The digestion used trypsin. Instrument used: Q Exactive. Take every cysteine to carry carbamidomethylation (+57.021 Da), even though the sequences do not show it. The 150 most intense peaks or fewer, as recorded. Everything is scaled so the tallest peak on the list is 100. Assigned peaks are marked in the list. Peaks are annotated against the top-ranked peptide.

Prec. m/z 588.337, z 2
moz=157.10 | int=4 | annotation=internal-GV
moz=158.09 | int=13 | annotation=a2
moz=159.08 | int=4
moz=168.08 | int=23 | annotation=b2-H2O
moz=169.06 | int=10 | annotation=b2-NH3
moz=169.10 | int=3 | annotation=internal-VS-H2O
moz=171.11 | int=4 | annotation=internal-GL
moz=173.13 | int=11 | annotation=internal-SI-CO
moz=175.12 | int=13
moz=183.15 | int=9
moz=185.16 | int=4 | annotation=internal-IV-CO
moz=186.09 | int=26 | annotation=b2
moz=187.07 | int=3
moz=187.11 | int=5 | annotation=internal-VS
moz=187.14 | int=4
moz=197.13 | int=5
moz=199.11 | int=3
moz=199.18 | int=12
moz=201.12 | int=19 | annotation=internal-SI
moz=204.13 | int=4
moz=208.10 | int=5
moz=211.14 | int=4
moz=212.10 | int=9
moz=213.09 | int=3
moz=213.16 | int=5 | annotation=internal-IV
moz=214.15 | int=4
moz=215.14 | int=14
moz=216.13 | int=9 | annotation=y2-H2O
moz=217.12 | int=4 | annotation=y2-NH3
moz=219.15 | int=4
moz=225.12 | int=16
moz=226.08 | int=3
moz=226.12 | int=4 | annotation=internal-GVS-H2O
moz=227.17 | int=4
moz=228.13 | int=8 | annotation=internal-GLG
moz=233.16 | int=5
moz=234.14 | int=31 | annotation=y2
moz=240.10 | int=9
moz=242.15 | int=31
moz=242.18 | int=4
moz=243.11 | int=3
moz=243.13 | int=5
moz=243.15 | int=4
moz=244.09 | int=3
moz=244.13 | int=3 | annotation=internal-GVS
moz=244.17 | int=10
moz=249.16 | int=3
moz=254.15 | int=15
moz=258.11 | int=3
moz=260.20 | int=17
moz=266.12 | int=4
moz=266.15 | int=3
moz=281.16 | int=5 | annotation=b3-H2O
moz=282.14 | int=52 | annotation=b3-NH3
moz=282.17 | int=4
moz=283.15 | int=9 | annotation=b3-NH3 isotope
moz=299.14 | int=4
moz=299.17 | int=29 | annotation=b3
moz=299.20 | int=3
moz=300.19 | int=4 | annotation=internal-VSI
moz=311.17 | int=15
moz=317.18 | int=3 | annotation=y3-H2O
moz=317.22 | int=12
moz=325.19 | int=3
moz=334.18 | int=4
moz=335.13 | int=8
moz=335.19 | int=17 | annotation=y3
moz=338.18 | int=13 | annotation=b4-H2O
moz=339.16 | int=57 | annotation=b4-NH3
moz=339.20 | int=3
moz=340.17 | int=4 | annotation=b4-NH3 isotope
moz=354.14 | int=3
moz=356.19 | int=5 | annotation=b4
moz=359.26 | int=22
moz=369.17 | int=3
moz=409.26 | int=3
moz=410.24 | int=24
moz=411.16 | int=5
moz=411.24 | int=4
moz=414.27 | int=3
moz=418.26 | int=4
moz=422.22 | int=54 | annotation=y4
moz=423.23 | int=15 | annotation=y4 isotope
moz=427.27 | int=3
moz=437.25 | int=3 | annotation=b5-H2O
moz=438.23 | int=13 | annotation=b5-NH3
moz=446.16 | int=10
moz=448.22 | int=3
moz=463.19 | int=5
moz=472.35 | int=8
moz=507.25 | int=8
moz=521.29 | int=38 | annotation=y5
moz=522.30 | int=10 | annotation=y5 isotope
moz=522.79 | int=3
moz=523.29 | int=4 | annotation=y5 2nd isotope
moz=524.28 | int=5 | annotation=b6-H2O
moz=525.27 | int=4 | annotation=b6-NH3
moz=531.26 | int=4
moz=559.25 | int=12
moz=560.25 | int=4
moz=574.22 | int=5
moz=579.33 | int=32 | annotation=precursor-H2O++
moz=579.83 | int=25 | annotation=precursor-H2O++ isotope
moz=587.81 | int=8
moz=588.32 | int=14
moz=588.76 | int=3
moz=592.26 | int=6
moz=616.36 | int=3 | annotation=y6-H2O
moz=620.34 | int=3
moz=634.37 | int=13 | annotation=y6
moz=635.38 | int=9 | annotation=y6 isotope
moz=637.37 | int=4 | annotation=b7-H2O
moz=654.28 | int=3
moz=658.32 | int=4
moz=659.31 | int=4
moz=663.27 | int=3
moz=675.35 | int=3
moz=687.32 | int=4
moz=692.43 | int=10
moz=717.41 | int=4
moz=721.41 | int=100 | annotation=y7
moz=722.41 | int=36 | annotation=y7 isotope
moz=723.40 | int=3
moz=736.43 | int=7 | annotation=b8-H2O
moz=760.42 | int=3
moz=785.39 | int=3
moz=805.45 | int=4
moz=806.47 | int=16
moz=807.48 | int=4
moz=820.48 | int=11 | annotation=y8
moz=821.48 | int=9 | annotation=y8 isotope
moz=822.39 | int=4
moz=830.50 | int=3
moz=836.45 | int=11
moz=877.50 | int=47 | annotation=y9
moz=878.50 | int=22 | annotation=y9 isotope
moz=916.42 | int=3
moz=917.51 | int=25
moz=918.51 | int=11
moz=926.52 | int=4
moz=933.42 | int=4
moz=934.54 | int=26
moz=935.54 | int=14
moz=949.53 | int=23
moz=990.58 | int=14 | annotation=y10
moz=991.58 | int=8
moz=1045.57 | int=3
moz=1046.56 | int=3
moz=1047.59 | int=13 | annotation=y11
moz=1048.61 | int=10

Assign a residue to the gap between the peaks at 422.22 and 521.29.
The gap is 99.07, which matches valine (V), residue mass 99.07.

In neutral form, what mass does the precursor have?
1174.659 Da [(m/z − 1.00728) × 2].

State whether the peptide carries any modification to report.
Modifications to report: none.

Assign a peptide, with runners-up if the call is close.
QGLGVSIVSTSK
Estimated confidence: 0.99

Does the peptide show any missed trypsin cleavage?
No missed cleavages.

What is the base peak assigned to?
What appears at m/z 721.41 is y7, namely the last 7 residues (SIVSTSK), charge 1+.